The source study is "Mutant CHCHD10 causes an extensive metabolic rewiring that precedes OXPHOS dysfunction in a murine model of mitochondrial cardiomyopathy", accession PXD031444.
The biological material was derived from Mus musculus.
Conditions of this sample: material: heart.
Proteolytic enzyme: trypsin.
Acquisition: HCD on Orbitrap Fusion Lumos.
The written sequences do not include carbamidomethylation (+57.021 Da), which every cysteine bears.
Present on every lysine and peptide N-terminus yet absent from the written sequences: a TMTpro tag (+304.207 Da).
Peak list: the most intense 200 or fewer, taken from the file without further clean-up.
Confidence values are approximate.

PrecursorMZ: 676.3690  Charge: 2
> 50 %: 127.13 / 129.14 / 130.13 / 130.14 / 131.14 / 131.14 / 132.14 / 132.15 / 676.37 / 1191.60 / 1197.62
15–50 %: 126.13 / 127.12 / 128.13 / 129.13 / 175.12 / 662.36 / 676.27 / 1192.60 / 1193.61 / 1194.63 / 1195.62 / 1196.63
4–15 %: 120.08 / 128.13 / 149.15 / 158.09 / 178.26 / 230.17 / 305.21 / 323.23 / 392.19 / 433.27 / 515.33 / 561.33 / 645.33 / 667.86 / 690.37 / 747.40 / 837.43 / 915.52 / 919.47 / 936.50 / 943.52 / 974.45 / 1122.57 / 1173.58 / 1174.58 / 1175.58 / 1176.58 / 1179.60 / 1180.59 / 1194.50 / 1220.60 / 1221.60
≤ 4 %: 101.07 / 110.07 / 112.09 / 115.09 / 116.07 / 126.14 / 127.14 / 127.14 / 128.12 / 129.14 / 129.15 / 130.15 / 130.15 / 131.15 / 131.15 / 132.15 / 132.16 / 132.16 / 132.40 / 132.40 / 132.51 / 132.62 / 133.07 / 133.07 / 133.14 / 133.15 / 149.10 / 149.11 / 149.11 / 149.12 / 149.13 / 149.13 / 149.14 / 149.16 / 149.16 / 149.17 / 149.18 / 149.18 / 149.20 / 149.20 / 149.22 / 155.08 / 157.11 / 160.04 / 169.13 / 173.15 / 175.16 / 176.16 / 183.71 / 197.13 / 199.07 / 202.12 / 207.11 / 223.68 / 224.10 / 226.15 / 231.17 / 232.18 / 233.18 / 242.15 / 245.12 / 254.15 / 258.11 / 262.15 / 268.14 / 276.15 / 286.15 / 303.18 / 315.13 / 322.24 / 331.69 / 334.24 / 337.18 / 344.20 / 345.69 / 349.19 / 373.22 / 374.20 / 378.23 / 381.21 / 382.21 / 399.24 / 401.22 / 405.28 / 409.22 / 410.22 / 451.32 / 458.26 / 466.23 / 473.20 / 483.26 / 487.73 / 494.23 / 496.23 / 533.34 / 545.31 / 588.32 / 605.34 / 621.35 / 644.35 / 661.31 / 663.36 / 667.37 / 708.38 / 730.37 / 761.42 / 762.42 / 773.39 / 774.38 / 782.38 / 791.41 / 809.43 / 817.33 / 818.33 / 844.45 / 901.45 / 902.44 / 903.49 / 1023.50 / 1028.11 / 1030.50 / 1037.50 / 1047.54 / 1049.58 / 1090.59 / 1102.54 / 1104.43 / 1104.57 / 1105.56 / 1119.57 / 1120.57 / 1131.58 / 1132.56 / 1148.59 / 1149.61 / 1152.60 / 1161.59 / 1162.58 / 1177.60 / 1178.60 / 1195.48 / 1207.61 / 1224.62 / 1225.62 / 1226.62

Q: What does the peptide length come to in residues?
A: The peptide has 9 residues.

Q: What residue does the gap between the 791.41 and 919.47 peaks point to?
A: Measured gap 128.06 versus residue mass 128.06: a match to glutamine (Q).

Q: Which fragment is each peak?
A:
175.12 y1
262.15 y2
409.22 y3
605.34 y5
303.18 y5++
662.36 y6
791.41 y7
919.47 y8
433.27 b1
561.33 b2
690.37 b3
747.40 b4
844.45 b5
943.52 b6
1090.59 b7
157.11 y1-H2O
158.09 y1-NH3
245.12 y2-NH3
392.19 y3-NH3
588.32 y5-NH3
644.35 y6-H2O
645.33 y6-NH3
773.39 y7-H2O
774.38 y7-NH3
901.45 y8-H2O
902.44 y8-NH3
730.37 b4-NH3
405.28 a1
533.34 a2
915.52 a6
667.37 parent-H2O++
667.86 parent-NH3++
676.37 parent++
254.15 internal-GPV
315.13 internal-QEG
344.20 internal-PVF
401.22 internal-GPVF
101.07 imm. Q
112.09 imm. R-NH3
120.08 imm. F
305.21 whole tag
126.13 reporter ion
126.14 reporter ion
127.12 reporter ion
127.13 reporter ion
127.14 reporter ion
127.14 reporter ion
128.13 reporter ion
128.13 reporter ion
129.13 reporter ion
129.14 reporter ion
129.14 reporter ion
129.15 reporter ion
130.13 reporter ion
130.14 reporter ion
130.15 reporter ion
131.14 reporter ion
131.14 reporter ion
131.15 reporter ion
132.14 reporter ion
132.15 reporter ion
132.15 reporter ion
133.14 reporter ion
133.15 reporter ion
410.22 y3 iso1
663.36 y6 iso1

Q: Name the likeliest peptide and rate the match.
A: QQEGPVFSR
Assignment confidence: 99%